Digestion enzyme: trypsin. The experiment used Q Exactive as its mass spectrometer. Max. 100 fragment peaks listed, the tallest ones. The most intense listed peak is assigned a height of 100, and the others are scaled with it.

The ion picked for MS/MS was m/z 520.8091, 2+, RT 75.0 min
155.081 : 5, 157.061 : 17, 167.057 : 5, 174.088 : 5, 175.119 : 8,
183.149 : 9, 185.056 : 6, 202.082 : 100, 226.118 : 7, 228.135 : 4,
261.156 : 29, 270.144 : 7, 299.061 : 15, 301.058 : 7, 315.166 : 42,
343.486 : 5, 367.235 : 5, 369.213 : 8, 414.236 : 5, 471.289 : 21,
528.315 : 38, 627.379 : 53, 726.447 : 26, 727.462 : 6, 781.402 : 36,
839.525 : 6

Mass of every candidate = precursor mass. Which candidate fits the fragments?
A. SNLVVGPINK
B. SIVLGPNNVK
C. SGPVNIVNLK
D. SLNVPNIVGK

A (SNLVVGPINK). Matched b and y ions: 9 for A, 0 for B, 0 for C and 4 for D.

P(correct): 0.99
Peaks accounted for: [(155.081, "internal GP"), (174.088, "a2"), (185.056, "b2-NH3"), (202.082, "b2"), (228.135, "internal NL"), (261.156, "y2"), (315.166, "b3"), (367.235, "internal VGPI"), (414.236, "b4"), (471.289, "y4"), (528.315, "y5"), (627.379, "y6"), (726.447, "y7"), (839.525, "y8")]